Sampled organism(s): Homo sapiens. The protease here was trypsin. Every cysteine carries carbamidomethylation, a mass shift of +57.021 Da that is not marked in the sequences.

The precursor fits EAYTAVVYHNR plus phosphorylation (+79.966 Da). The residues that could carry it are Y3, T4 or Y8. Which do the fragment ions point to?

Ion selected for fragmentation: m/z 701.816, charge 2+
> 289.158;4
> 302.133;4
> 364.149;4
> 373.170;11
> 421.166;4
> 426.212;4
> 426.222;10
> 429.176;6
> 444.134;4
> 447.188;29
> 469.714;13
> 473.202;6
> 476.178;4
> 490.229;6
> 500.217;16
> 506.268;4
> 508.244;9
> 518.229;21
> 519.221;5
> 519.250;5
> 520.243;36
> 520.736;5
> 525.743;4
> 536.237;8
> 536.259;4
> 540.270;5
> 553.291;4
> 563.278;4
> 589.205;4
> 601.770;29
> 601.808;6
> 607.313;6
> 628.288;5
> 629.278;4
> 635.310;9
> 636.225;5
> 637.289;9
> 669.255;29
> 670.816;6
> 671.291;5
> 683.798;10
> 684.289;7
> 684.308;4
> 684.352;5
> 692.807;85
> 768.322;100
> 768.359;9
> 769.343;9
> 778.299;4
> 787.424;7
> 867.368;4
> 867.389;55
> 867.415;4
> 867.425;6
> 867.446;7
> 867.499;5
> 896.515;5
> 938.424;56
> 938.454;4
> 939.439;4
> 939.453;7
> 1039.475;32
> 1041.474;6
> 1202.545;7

Compatible with y5 at 768.322, y6 at 867.389 and y7 at 938.424: Y8. Not compatible: T4. The site that agrees with y5 at 768.322, y6 at 867.389 and y7 at 938.424 is Y8 and not Y3. The modified residue is Y8: EAYTAVVY(ph)HNR.

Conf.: confident, 99%
Fragment ions: 289.16 y2, 364.15 b3, 426.22 y3, 447.19 b4-18, 469.71 y7^2, 508.24 a5, 518.23 b5-18, 520.24 y8^2, 536.24 b5, 601.77 y9^2, 607.31 a6, 628.29 y10-18^2, 635.31 b6, 637.29 y10^2, 669.26 y4, 692.81 precursor-18^2, 768.32 y5, 867.39 y6, 938.42 y7, 1039.48 y8, 1202.55 y9